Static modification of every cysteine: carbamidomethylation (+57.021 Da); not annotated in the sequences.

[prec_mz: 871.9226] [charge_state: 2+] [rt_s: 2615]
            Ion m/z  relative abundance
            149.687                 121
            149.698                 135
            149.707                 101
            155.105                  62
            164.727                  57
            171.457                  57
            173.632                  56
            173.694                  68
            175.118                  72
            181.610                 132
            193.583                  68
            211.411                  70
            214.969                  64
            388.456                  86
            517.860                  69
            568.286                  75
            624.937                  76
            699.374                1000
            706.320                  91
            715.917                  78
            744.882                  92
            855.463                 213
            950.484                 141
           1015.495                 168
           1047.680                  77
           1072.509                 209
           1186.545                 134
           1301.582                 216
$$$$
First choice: LTVQDNGCGVPENAIR
Match confidence: 0.90
Molecular formula: C71H119N23O26S
Calculated mass: 1741.8417 Da
Observed mass: 1741.831 Da
Residues whose order the peaks leave open: L1-Q4, G9-V10, P11-I15
Matched peaks:
m/z 175.118: y1
m/z 699.374: y6
m/z 855.463: y8
m/z 1015.495: y9
m/z 1072.509: y10
m/z 1186.545: y11
m/z 1301.582: y12
m/z 706.320: y13-18^2

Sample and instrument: Digestion was done with trypsin. Spectra were recorded on Orbitrap Fusion Lumos using HCD fragmentation.